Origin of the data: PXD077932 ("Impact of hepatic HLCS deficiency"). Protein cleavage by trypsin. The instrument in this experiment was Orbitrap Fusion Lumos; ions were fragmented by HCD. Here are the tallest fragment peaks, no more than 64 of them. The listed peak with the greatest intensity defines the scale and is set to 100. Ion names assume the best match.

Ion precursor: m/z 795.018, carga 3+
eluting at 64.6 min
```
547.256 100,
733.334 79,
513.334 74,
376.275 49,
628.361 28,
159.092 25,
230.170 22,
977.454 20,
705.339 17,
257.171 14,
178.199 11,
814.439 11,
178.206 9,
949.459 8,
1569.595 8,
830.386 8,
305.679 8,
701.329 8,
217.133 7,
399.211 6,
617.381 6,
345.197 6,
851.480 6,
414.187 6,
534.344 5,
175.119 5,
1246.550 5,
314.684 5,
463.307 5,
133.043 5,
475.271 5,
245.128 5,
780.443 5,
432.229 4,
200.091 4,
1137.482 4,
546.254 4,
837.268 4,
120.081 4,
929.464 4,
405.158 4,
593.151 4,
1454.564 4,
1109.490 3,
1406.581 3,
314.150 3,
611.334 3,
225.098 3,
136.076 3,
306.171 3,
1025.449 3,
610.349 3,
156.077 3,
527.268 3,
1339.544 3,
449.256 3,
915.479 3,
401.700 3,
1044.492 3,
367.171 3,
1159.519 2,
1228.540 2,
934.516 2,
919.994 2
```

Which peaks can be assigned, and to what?
376.275 y1 +K[TMT6plex]
513.334 y2 +H
257.171 y2++
628.361 y3 +N[Deamidated]
314.684 y3++
814.439 y4 +W
929.464 y5 +D
1044.492 y6 +D
1159.519 y7 +D
1246.550 y8 +S
1406.581 y9 +C[Carbamidomethyl]
345.197 b1 +[TMT6plex]-D
432.229 b2 +S
547.256 b3 +D
733.334 b4 +W
830.386 b5 +P
977.454 b6 +F
1137.482 b7 +C[Carbamidomethyl]
1339.544 b9 +SD
1454.564 b10 +D
1569.595 b11 +D
610.349 y3-H2O
611.334 y3-NH3
306.171 y3-NH3++
399.211 y4-NH3++
1228.540 y8-H2O
705.339 a4
949.459 a6
1109.490 a7
217.133 internal PF-CO
245.128 internal PF
405.158 internal PFC[Carbamidomethyl]
120.081 imm F
133.043 imm C(cam)
159.092 imm W
230.170 cleaved tag

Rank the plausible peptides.
  [TMT6plex]-DSDWPFC[Carbamidomethyl]SDDDWN[Deamidated]HK[TMT6plex] 0.99

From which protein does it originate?
Fibrinogen alpha chain (Fga, E9PV24), residues 50 to 64.

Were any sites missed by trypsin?
None.

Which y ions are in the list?
y1, y2, y3, y4, y5, y6, y7, y8 and y9.

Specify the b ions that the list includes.
b1, b2, b3, b4, b5, b6, b7, b9, b10 and b11.